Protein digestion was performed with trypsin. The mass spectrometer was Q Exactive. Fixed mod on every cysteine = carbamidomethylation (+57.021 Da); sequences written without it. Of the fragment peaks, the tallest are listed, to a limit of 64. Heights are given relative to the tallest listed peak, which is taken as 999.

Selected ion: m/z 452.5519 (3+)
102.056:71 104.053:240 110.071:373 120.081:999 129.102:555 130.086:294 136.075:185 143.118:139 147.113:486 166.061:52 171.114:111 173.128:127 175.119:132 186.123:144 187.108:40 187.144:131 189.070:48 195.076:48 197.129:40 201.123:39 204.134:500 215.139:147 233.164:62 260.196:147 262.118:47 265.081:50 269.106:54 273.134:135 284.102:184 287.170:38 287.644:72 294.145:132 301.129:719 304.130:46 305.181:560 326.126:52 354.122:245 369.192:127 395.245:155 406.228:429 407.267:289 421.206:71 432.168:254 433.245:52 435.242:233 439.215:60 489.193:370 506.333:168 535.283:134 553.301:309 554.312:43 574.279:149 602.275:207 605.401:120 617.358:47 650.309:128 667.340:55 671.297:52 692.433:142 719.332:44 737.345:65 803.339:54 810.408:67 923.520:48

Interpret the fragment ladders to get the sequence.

Given a precursor m/z of 452.5519 and a charge of 3+, the neutral mass equals 1354.634 Da.

From the C-terminus, the y series, with water plus one proton (19.018) as its origin:
y1 147.113: +128.095 = K
y2 204.134: +57.021 = G
y3 305.181: +101.047 = T
y4 406.228: +101.047 = T
y5 553.301: +147.073 = F
y6 667.340: +114.039 = N
Step from the final y ion to the whole peptide (MH+): 688.30 = residues not identified by this step

b-ion ladder, read starting at the N-terminus, from a single proton (1.007):
b2 301.129: +300.122 = tentatively H + Y, or N + W, order unknown
b3 432.168: +131.039 = M
b4 489.193: +57.025 = G
b5 602.275: +113.082 = L/I
b7 803.339: +201.064 = tentatively N + S, order unknown

b 602.275 plus y 667.340 differs from the neutral mass plus two protons by 87.03 = S

Putting the steps together: (300.122 Da)MGLSNFTTGK. This is not a full sequence. Mass does not tell L from I, so L stands for either.

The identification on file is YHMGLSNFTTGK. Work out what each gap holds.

300.122: YH, 300.122 by calculation
The whole peptide comes to 1354.634 Da, against 1354.634 measured.

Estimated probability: 0.99
Peaks accounted for: imm(M) = 104.053 | imm(H) = 110.071 | imm(F) = 120.081 | y1-H2O = 129.102 | y1-NH3 = 130.086 | imm(Y) = 136.075 | int. GL-CO = 143.118 | y1 = 147.113 | int. GL = 171.114 | int. LS-CO = 173.128 | y2-H2O = 186.123 | y2-NH3 = 187.108 | int. MG = 189.070 | int. LS = 201.123 | y2 = 204.134 | int. NF = 262.118 | int. HM = 269.106 | a2 = 273.134 | y3-H2O = 287.170 | b2 = 301.129 | y3 = 305.181 | int. HMG = 326.126 | y4 = 406.228 | b3 = 432.168 | int. HMGL = 439.215 | b4 = 489.193 | y5-H2O = 535.283 | y5 = 553.301 | a5 = 574.279 | b5 = 602.275 | y6-NH3 = 650.309 | y6 = 667.340 | b6-H2O = 671.297 | y7-NH3 = 737.345 | b7 = 803.339